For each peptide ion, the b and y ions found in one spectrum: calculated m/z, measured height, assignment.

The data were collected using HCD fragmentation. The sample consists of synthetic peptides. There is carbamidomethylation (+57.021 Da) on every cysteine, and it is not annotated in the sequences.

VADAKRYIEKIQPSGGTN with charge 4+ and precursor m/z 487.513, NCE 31
133.061 = 100 [y1]
171.113 = 29 [b2]
234.108 = 4 [y2]
243.140 = 2 [b5++]
286.140 = 12 [b3]
357.177 = 2 [b4]
459.264 = 17 [b8++]
485.272 = 3 [b5]
504.956 = 10 [b13+++]
523.785 = 4 [b9++]
530.958 = 3 [y14+++]
533.967 = 24 [b14+++]
552.974 = 19 [b15+++]
554.637 = 6 [y15+++]
571.981 = 35 [b16+++]
587.833 = 8 [b10++]
605.664 = 19 [b17+++]
641.373 = 4 [b6]
644.375 = 8 [b11++]
708.404 = 21 [b12++]
756.930 = 8 [b13++]
800.446 = 11 [b14++]
828.957 = 5 [b15++]
857.468 = 21 [b16++]
1046.563 = 3 [b9]

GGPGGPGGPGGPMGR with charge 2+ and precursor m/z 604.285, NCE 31
115.050 = 1 [b2]
175.119 = 4 [y1]
212.103 = 15 [b3]
232.140 = 8 [y2]
269.124 = 14 [b4]
326.146 = 37 [b5]
336.168 = 4 [y7++]
363.181 = 2 [y3]
364.679 = 3 [y8++]
423.199 = 12 [b6]
441.716 = 49 [y10++]
460.234 = 9 [y4]
470.227 = 24 [y11++]
480.220 = 5 [b7]
498.738 = 3 [y12++]
517.255 = 8 [y5]
537.242 = 6 [b8]
547.264 = 100 [y13++]
574.277 = 6 [y6]
575.775 = 8 [y14++]
634.294 = 1 [b9]
671.329 = 49 [y7]
691.316 = 1 [b10]
728.351 = 25 [y8]
748.337 = 1 [b11]
785.372 = 20 [y9]
882.425 = 84 [y10]
939.447 = 26 [y11]
976.431 = 1 [b13]
996.468 = 28 [y12]
1093.521 = 1 [y13]

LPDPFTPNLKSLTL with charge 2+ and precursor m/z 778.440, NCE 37
132.102 = 15 [y1]
211.144 = 35 [b2]
233.150 = 62 [y2]
326.171 = 72 [b3]
423.224 = 4 [b4]
561.361 = 27 [y5]
570.292 = 7 [b5]
671.340 = 32 [b6]
674.445 = 9 [y6]
882.436 = 24 [b8]
885.540 = 100 [y8]
986.588 = 22 [y9]
995.520 = 7 [b9]
1230.709 = 24 [y11]

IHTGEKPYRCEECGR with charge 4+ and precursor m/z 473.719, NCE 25
175.119 = 1 [y1]
196.589 = 1 [y3++]
232.140 = 1 [y2]
251.150 = 23 [b2]
333.682 = 1 [b6++]
352.198 = 3 [b3]
361.530 = 1 [b9+++]
382.208 = 1 [b7++]
392.171 = 4 [y3]
409.219 = 1 [b4]
409.506 = 31 [y9+++]
414.873 = 1 [b10+++]
452.205 = 3 [y10+++]
457.887 = 1 [b11+++]
483.698 = 1 [y7++]
495.219 = 1 [y11+++]
500.902 = 1 [b12+++]
514.226 = 8 [y12+++]
521.214 = 1 [y4]
538.262 = 8 [b5]
547.908 = 100 [y13+++]
565.229 = 8 [y8++]
573.252 = 1 [b14+++]
593.595 = 44 [y14+++]
613.756 = 68 [y9++]
650.256 = 1 [y5]
666.357 = 3 [b6]
677.803 = 3 [y10++]
742.324 = 1 [y11++]
770.835 = 3 [y12++]
810.287 = 1 [y6]
821.359 = 2 [y13++]